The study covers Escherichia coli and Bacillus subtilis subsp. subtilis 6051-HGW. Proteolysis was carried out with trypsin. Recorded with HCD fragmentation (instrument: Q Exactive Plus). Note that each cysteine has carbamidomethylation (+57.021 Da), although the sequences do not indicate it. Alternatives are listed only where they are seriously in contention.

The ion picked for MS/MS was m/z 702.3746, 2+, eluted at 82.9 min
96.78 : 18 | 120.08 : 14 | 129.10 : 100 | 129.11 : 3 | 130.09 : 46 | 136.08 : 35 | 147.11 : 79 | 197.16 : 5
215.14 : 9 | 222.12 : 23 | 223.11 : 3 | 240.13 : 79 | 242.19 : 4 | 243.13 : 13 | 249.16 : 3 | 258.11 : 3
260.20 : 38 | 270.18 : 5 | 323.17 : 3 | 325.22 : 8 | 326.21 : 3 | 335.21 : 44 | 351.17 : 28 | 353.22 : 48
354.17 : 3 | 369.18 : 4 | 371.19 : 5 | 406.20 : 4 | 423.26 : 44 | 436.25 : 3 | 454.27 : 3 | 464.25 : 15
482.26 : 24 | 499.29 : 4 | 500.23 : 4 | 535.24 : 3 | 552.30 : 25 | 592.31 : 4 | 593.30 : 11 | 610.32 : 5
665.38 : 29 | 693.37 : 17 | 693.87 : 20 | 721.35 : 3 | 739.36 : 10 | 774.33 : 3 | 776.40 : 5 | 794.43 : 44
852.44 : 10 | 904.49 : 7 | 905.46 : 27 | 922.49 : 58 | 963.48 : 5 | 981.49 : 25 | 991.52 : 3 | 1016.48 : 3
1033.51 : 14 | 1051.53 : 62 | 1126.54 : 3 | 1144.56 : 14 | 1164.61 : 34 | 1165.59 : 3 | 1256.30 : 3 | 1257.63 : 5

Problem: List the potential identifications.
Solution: [-17.0265]-QKLEQELEYLK, secure

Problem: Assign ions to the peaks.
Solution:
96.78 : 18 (none) | 120.08 : 14 (none) | 129.10 : 100 (y1-18) | 129.11 : 3 (none) | 130.09 : 46 (y1-17) | 136.08 : 35 (imm Y) | 147.11 : 79 (y1) | 197.16 : 5 (none)
215.14 : 9 (int(LE-28)) | 222.12 : 23 (b2-18) | 223.11 : 3 (b2-17) | 240.13 : 79 (b2) | 242.19 : 4 (y2-18) | 243.13 : 13 (int(LE)) | 249.16 : 3 (none) | 258.11 : 3 (int(EQ))
260.20 : 38 (y2) | 270.18 : 5 (none) | 323.17 : 3 (none) | 325.22 : 8 (a3) | 326.21 : 3 (none) | 335.21 : 44 (b3-18) | 351.17 : 28 (none) | 353.22 : 48 (b3)
354.17 : 3 (none) | 369.18 : 4 (none) | 371.19 : 5 (int(LEQ)) | 406.20 : 4 (int(LEY)) | 423.26 : 44 (y3) | 436.25 : 3 (none) | 454.27 : 3 (none) | 464.25 : 15 (b4-18)
482.26 : 24 (b4) | 499.29 : 4 (int(KLEQ)) | 500.23 : 4 (int(LEQE)) | 535.24 : 3 (none) | 552.30 : 25 (y4) | 592.31 : 4 (b5-18) | 593.30 : 11 (b5-17) | 610.32 : 5 (b5)
665.38 : 29 (y5) | 693.37 : 17 (precursor-18^2) | 693.87 : 20 (precursor-17^2) | 721.35 : 3 (b6-18) | 739.36 : 10 (b6) | 774.33 : 3 (none) | 776.40 : 5 (none) | 794.43 : 44 (y6)
852.44 : 10 (b7) | 904.49 : 7 (none) | 905.46 : 27 (y7-17) | 922.49 : 58 (y7) | 963.48 : 5 (b8-18) | 981.49 : 25 (b8) | 991.52 : 3 (none) | 1016.48 : 3 (none)
1033.51 : 14 (y8-18) | 1051.53 : 62 (y8) | 1126.54 : 3 (b9-18) | 1144.56 : 14 (b9) | 1164.61 : 34 (y9) | 1165.59 : 3 (none) | 1256.30 : 3 (none) | 1257.63 : 5 (b10)

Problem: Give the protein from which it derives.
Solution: Transcription elongation factor GreA (greA, P80240, Bacillus subtilis), residues 15 to 25.